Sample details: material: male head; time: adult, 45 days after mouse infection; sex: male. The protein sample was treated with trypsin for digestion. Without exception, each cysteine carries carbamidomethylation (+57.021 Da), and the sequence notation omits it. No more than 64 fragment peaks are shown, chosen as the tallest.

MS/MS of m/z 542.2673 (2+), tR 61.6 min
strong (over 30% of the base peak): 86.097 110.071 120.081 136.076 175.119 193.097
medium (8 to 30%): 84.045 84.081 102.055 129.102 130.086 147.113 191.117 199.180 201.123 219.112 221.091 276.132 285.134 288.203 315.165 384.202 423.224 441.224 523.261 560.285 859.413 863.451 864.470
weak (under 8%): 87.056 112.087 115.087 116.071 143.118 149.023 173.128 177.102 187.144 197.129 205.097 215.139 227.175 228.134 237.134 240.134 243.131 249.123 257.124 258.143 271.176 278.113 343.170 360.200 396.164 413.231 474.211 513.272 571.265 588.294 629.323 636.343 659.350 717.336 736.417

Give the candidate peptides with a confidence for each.
GYGFVHFEK
Conf.: 99%
Not ruled out: nothing close

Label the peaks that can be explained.
136.076 [immonium Y], 120.081 [immonium F], 193.097 [a2], 110.071 [immonium H], 129.102 [y1-H2O], 84.081 [immonium K-NH3], 147.113 [y1], 560.285 [y4], 130.086 [y1-NH3], 285.134 [int HF], 84.045 [immonium E-H2O], 423.224 [y3], 441.224 [int GFVH], 221.091 [b2], 384.202 [int FVH], 102.055 [immonium E], 278.113 [b3], 237.134 [int VH], 177.102 [int GF-CO], 659.350 [y5], 258.143 [y2-H2O], 205.097 [int GF]
Looks chimeric with: FAGAVIYANR/2 at m/z 541.29, with 175.119 [y1], 219.112 [b2], 276.132 [b3], 360.200 [y3], 523.261 [y4], 636.343 [y5]